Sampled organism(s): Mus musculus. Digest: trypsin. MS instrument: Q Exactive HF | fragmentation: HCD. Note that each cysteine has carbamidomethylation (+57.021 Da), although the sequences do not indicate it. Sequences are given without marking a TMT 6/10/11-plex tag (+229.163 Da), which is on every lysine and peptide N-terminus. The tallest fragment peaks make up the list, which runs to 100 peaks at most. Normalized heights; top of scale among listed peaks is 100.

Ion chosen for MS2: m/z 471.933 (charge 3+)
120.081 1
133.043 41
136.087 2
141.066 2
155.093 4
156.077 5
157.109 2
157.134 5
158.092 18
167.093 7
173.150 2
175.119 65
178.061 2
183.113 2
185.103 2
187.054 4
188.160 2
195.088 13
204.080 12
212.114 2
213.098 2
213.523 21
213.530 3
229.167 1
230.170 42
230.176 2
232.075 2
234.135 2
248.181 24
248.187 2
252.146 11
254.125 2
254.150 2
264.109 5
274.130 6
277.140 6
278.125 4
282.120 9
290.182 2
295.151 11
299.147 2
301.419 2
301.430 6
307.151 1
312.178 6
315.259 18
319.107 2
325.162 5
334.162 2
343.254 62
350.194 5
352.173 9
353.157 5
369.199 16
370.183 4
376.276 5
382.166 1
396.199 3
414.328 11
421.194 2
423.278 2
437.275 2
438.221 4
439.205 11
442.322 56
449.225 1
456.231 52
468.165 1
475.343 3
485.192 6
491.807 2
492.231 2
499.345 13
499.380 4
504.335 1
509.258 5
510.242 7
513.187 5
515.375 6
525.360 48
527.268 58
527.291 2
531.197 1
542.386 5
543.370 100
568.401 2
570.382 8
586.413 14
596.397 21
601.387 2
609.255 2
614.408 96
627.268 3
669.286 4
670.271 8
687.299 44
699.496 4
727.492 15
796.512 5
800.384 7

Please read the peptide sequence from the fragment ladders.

Taking the precursor at m/z 471.933 with its charge of 3+, we get a neutral mass of 1412.777 Da.

y ions read from the C-terminal end; the starting point is water plus a proton (19.018):
y1 175.119: +156.101 = R
y2 312.178: +137.059 = H
y3 369.199: +57.021 = G
y4 456.231: +87.032 = S
y5 527.268: +71.037 = A
y6 687.299: +160.031 = C(+57.02)
y7 800.384: +113.085 = L/I
Final y -> MH+: 613.40 = a gap (residues unknown)

b ladder as read from the N-terminus, with a proton (1.007) as the base:
b1 343.254: +342.247 = L/I with the terminal +229.16
b2 442.322: +99.068 = V
b3 543.370: +101.048 = T
b4 614.408: +71.038 = A
b5 727.492: +113.084 = L/I

The spectrum matches LVTALCASGHR, whose calculated mass is 1412.776 Da. The masses do not tell L from I, so that choice is not read from the ladders.

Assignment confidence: 99%
Ion assignments: immonium C(cam) at 133.04, y1-H2O at 157.11, y1-NH3 at 158.09, internal-GH-CO at 167.09, y1 at 175.12, y3++ at 185.10, internal-GH at 195.09, internal-CA-CO at 204.08, tag ion at 230.17, internal-CA at 232.08, internal-SGH-H2O at 264.11, internal-SGH at 282.12, y2-NH3 at 295.15, y2 at 312.18, a1 at 315.26, internal-CAS at 319.11, b1 at 343.25, y3-NH3 at 352.17, internal-ASGH at 353.16, y3 at 369.20, a2 at 414.33, y4-H2O at 438.22, y4-NH3 at 439.21, b2 at 442.32, y4 at 456.23, y5-H2O at 509.26, y5-NH3 at 510.24, a3 at 515.38, b3-H2O at 525.36, y5 at 527.27, b3 at 543.37, a4 at 586.41, b4-H2O at 596.40, b4 at 614.41, y6-H2O at 669.29, y6-NH3 at 670.27, y6 at 687.30, a5 at 699.50, b5 at 727.49, y7 at 800.38